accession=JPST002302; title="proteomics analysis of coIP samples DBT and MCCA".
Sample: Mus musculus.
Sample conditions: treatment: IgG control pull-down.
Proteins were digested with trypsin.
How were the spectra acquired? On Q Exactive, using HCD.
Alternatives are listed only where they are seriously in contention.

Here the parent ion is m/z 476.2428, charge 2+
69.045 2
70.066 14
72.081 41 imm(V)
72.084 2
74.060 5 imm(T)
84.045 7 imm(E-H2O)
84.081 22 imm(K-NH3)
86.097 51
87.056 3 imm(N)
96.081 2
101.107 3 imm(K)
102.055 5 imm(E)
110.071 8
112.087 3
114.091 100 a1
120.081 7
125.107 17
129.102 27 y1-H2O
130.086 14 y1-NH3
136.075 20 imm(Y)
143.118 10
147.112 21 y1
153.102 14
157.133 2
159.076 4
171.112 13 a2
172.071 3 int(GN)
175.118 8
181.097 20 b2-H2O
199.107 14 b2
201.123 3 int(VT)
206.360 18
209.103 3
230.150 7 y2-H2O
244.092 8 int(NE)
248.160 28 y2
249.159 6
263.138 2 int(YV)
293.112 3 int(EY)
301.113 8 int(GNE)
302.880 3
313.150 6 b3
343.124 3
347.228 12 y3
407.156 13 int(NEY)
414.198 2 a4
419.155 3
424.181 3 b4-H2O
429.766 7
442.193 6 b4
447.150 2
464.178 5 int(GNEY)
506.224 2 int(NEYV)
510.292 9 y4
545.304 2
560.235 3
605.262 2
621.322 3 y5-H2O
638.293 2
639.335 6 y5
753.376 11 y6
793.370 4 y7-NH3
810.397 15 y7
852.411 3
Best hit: (ac)-VGNEYVTK
Reliability: 0.90
Alternatives: n/a
Mods: acetylation on the N-terminus
Theoretical neutral mass: 950.4709 Da
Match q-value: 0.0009
Measured neutral mass: 950.471 Da